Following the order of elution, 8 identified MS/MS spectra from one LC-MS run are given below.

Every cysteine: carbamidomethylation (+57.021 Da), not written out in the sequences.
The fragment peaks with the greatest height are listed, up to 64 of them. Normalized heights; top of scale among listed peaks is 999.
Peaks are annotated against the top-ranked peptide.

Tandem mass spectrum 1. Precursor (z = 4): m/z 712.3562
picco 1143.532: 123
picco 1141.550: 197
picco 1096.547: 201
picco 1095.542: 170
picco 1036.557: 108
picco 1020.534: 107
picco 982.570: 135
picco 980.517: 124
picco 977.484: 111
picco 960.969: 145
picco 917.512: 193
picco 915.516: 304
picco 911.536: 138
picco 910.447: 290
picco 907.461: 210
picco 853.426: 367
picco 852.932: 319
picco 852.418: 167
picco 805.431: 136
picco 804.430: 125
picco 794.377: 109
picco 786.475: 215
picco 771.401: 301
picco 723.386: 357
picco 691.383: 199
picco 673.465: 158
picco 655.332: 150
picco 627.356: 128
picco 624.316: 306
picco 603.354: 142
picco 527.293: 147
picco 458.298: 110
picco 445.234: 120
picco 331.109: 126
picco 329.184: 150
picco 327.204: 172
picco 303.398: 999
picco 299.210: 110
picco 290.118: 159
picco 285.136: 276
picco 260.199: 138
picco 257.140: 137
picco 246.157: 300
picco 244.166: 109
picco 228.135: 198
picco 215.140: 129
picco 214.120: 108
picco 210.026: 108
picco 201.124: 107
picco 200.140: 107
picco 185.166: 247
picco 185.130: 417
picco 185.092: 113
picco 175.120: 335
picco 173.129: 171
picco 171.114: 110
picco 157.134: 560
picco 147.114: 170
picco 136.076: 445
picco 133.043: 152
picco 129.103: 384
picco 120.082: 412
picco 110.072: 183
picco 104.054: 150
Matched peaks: {"imm(H)": 110.072, "imm(F)": 120.082, "imm(C(cam))": 133.043, "imm(Y)": 136.076, "y1": 175.120, "y2": 246.157, "a2": 257.140, "b2": 285.136, "int(QSL)": 329.184, "y9^2": 527.293, "b5": 624.316, "y11^2": 627.356, "y12^2": 691.383, "b6": 723.386, "y13^2": 771.401, "y14^2": 852.932, "y14^2 M+1": 853.426, "y15^2": 910.447, "y16^2": 960.969, "y9-NH3": 1036.557, "b10": 1141.550}
Assignment: HFPLEVTTTDYCQSLPTIRNPEAR isolated at M+1
Est. probability: 99%
Not ruled out: nothing close

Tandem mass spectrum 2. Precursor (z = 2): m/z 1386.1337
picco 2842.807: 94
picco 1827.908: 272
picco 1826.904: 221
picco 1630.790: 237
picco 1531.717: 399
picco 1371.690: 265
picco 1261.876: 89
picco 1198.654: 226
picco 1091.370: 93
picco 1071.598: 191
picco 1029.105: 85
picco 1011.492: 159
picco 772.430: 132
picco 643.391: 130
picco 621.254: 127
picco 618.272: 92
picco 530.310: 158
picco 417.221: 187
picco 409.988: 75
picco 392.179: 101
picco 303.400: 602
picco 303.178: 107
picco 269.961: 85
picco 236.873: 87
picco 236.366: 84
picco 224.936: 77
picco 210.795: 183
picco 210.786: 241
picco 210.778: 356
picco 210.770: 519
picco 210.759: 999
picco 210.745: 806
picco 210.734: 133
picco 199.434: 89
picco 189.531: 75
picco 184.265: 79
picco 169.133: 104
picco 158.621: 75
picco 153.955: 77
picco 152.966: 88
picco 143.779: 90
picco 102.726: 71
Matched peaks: {"y2": 303.178, "b3": 392.179, "y3": 417.221, "y4": 530.310, "b5": 621.254, "y5": 643.391, "y6": 772.430, "y13": 1371.690, "y14": 1531.717, "y15": 1630.790, "y17": 1826.904, "y17 M+1": 1827.908}
Assignment: YLDNDCYPVVCGGPSETAELLNQR isolated at M+1
Est. probability: 90%
Not ruled out: nothing close

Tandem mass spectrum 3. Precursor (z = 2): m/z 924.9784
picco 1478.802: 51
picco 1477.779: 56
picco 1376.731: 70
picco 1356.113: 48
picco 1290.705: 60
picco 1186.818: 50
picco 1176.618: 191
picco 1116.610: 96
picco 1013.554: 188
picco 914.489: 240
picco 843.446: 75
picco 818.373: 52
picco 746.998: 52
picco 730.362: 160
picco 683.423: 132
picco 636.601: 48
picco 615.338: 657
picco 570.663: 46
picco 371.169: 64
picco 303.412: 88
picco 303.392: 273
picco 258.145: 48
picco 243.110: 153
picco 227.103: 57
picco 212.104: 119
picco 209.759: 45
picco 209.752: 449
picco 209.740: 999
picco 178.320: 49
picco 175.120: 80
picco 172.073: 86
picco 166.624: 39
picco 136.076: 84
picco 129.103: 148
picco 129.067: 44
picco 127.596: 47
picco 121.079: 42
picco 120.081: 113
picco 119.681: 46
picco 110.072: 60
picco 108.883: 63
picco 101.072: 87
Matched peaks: {"imm(Q)": 101.072, "y1-H2O": 129.103, "imm(Y)": 136.076, "b2": 172.073, "b3": 243.110, "y2-H2O": 258.145, "b4": 371.169, "y5": 615.338, "y6": 730.362, "b8-NH3": 818.373, "y7": 843.446, "y8": 914.489, "y9": 1013.554, "y10": 1176.618, "y12": 1376.731, "y13": 1477.779}
Assignment: NGAQTSLYVALDPELEK isolated at M+1
Est. probability: 99%
Not ruled out: nothing close

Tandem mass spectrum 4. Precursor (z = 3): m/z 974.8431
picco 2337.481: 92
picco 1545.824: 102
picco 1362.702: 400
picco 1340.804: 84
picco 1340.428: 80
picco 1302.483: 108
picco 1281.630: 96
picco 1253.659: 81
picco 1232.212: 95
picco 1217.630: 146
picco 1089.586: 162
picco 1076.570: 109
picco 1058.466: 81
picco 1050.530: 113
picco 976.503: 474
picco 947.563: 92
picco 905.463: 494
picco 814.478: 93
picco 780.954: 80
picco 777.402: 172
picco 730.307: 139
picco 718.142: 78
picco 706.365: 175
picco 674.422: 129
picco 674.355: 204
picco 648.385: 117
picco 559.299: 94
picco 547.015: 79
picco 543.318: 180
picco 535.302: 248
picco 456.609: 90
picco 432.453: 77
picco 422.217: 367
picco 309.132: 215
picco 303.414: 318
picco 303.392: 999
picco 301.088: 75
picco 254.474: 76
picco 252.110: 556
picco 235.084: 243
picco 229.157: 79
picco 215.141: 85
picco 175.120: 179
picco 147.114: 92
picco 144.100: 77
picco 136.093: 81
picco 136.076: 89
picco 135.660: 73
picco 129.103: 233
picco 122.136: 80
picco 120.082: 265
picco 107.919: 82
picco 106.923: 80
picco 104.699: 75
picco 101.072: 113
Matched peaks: {"imm(Q)": 101.072, "imm(F)": 120.082, "y1": 175.120, "int(TL)": 215.141, "b2-NH3": 235.084, "b2": 252.110, "b3": 309.132, "b4": 422.217, "b5": 535.302, "y6": 559.299, "b6": 648.385, "y7": 706.365, "y8": 777.402, "y10": 905.463, "y11": 976.503, "y12": 1089.586, "y16": 1545.824}
Assignment: NHGIILGDANKENTLNQLAGAAFGAAGQR isolated at M+1
Est. probability: 95%
Not ruled out: nothing close

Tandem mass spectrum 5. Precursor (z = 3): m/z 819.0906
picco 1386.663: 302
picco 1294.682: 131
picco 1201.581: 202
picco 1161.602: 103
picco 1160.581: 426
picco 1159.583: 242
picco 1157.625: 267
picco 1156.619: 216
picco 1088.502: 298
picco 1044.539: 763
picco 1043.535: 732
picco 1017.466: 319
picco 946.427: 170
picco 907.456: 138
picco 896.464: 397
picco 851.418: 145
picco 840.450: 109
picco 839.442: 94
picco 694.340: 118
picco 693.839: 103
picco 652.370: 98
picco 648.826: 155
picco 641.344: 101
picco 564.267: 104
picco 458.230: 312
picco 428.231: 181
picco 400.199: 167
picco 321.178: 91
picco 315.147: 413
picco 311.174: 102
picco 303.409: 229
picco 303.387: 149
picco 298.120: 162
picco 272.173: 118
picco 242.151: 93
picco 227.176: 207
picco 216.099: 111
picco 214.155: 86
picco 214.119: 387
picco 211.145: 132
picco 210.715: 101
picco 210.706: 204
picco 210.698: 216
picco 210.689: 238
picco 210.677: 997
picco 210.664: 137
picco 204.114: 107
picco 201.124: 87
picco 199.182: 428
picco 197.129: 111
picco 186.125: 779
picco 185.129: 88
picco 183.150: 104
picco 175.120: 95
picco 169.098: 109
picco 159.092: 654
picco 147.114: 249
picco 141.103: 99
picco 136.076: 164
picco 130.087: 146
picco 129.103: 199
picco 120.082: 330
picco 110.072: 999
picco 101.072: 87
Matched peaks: {"imm(Q)": 101.072, "imm(H)": 110.072, "y1-H2O": 129.103, "y1-NH3": 130.087, "y1": 147.114, "imm(W)": 159.092, "a2": 186.125, "b2": 214.119, "y3": 321.178, "b3": 400.199, "int(WQL)": 428.231, "y6": 564.267, "b5": 641.344, "y15^2": 693.839, "y15^2 M+1": 694.340, "y19^2": 907.456, "y10": 946.427, "y11": 1017.466, "y12": 1088.502, "y23-H2O^2": 1161.602, "y13": 1201.581, "y15": 1386.663}
Assignment: NVWQLLTNVGQLAASSHAGGESSK isolated at M+1
Est. probability: 90%
Not ruled out: nothing close

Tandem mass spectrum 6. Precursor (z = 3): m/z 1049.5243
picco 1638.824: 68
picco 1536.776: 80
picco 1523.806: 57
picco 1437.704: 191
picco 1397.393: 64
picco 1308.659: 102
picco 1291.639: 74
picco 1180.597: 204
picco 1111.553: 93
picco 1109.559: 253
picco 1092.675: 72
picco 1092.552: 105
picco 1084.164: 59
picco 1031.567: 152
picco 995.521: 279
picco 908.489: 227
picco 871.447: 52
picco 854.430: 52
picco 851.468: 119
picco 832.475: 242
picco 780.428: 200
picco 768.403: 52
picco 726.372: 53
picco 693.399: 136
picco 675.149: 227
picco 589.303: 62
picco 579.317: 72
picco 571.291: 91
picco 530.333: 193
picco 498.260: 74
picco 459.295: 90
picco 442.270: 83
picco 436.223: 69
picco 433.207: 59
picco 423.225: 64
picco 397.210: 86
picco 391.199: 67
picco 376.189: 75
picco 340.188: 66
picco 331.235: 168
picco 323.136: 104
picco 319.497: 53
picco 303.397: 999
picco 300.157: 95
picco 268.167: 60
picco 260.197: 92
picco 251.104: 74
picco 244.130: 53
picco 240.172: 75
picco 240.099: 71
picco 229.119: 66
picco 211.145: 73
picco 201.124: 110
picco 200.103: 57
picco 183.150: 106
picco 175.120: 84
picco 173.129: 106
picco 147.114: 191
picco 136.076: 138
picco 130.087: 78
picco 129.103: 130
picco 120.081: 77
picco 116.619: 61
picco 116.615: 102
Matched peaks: {"imm(F)": 120.081, "a2": 129.103, "y1-NH3": 130.087, "imm(Y)": 136.076, "y1": 147.114, "int(SI-CO)": 173.129, "int(PL-CO)": 183.150, "int(QA)": 200.103, "int(SI)": 201.124, "int(PL)": 211.145, "int(VE)": 229.119, "b3": 244.130, "int(SY)": 251.104, "y2": 260.197, "int(LGP)": 268.167, "y3": 331.235, "int(PLE)": 340.188, "int(DFL)": 376.189, "int(GPLE)": 397.210, "int(DFLG)": 433.207, "y4-NH3": 442.270, "y4": 459.295, "y10^2": 498.260, "y5": 530.333, "b6-H2O": 589.303, "y6": 693.399, "y7": 780.428, "y8": 851.468, "y9": 908.489, "y10": 995.521, "y11": 1109.559, "y12": 1180.597, "y13-NH3": 1291.639, "y13": 1308.659, "y14": 1437.704, "y15": 1536.776}
Assignment: GVSYSIEDFLGPLETVEQANSGASYAQALK isolated at M+2
Est. probability: 99%
Not ruled out: nothing close

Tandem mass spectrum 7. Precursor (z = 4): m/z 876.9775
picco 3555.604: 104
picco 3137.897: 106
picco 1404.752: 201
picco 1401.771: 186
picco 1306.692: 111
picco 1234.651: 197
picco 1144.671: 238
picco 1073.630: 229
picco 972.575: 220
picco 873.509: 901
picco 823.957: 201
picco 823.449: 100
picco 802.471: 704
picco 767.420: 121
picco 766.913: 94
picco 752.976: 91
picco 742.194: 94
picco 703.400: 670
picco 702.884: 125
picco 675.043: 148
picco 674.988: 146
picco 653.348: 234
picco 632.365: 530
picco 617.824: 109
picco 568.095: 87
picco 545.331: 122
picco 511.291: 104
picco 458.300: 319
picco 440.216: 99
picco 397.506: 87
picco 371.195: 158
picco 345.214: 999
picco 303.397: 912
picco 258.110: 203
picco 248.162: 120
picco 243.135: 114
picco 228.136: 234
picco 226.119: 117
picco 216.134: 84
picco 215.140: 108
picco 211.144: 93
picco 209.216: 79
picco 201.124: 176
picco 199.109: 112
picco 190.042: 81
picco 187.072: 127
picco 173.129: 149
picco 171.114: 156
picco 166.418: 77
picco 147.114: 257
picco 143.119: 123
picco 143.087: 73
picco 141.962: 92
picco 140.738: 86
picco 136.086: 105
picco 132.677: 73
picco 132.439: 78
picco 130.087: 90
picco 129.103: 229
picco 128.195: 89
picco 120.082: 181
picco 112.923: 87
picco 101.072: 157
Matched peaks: {"imm(Q)": 101.072, "y1-H2O": 129.103, "y1-NH3": 130.087, "int(VA-CO)": 143.119, "y1": 147.114, "int(VA)": 171.114, "int(SL-CO)": 173.129, "int(GE)": 187.072, "int(PT)": 199.109, "int(SL)": 201.124, "int(LP)": 211.144, "int(LE-CO)": 215.140, "int(VQ)": 228.136, "int(LE)": 243.135, "y2": 248.162, "int(EQ)": 258.110, "y3": 345.214, "int(QLE)": 371.195, "y4": 458.300, "y5": 545.331, "b11^2": 617.824, "y6": 632.365, "b12^2": 653.348, "b13^2": 702.884, "y7": 703.400, "b14^2": 766.913, "b14^2 M+1": 767.420, "y8": 802.471, "b15^2": 823.449, "b15^2 M+1": 823.957, "y9": 873.509, "y10": 972.575, "y11": 1073.630, "y12": 1144.671, "b11": 1234.651, "y15": 1401.771, "b13": 1404.752}
Assignment: AKEALQHLDEVAVQLEQSLGEAATVAVASSLPTK isolated at M+1
Est. probability: 98%
Not ruled out: nothing close

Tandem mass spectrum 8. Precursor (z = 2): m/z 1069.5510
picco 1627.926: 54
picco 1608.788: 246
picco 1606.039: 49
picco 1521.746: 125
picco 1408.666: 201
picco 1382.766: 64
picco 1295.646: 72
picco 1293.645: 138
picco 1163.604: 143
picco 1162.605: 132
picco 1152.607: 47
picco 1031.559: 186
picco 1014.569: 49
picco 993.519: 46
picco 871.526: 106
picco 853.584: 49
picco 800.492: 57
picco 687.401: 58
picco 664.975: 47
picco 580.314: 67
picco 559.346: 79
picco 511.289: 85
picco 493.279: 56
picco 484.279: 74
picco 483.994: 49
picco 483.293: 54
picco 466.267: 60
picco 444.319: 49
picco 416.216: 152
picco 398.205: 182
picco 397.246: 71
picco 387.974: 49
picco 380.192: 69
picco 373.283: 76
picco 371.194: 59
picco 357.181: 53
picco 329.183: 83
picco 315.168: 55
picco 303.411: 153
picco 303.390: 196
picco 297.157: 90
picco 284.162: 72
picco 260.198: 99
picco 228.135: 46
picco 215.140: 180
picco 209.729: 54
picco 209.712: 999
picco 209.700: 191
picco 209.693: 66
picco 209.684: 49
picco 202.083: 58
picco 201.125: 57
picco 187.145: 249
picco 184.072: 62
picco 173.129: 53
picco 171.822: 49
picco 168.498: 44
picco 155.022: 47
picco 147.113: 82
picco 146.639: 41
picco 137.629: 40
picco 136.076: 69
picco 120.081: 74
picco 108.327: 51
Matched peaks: {"y1": 147.113, "a2": 187.145, "b2": 215.140, "y2": 260.198, "int(LNS-H2O)": 297.157, "int(LNS)": 315.168, "b3": 329.183, "int(LQD)": 357.181, "y3": 373.283, "b4-H2O": 398.205, "b4": 416.216, "y4": 444.319, "b5-H2O": 511.289, "y5": 559.346, "y6": 687.401, "y7": 800.492, "y8": 871.526, "y9": 1031.559, "y10": 1162.605, "y10 M+1": 1163.604, "y11": 1293.645, "y12": 1408.666, "y13": 1521.746, "y14": 1608.788}
Assignment: TLNSLSLDMMCALQDALLK isolated at M+1
Est. probability: 99%
Not ruled out: nothing close

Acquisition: Sample: Drosophila melanogaster. Larvae grown on holidic food with light or isotope-labelled serine; total larval proteins reduced, alkylated, trypsin-digested, desalted on C18; LC-MS/MS on Q Exactive HF. Digest: trypsin. Fragmentation = HCD.